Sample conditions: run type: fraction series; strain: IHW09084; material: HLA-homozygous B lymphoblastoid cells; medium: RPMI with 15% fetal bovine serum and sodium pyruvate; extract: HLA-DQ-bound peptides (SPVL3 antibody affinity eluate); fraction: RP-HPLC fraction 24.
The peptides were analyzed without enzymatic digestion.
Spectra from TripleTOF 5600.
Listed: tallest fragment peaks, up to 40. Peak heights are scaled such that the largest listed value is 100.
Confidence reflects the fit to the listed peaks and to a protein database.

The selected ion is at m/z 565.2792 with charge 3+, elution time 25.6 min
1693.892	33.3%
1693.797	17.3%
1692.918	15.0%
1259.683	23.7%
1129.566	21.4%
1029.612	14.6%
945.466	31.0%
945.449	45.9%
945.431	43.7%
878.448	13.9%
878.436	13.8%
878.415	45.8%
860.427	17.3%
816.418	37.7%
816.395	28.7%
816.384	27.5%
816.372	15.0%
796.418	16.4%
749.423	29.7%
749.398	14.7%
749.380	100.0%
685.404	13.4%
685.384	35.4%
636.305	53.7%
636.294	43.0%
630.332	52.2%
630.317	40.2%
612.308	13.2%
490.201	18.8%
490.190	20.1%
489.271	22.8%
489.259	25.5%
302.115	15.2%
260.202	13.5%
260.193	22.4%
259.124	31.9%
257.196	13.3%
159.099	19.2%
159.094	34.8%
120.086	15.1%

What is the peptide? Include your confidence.
KTVWDWELM(ox)NDIK, probability 0.99

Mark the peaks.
{"imm(W)": 159.094, "y2": 260.193, "y4": 489.271, "internal-LM(ox)ND": 490.201, "b5-H2O": 612.308, "b5": 630.332, "y5": 636.305, "y6": 749.380, "b6": 816.395, "y7-H2O": 860.427, "y7": 878.436, "b7": 945.449}

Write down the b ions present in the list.
b5, b6 and b7.

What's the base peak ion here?
m/z 749.380 is due to y6, that is, the last 6 residues (LMNDIK), charge 1+.

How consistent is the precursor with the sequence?
The calculated value is m/z 565.2800, and the resulting error is -1.4 ppm.

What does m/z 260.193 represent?
What appears at m/z 260.193 is y2, namely the last 2 residues (IK), charge 1+.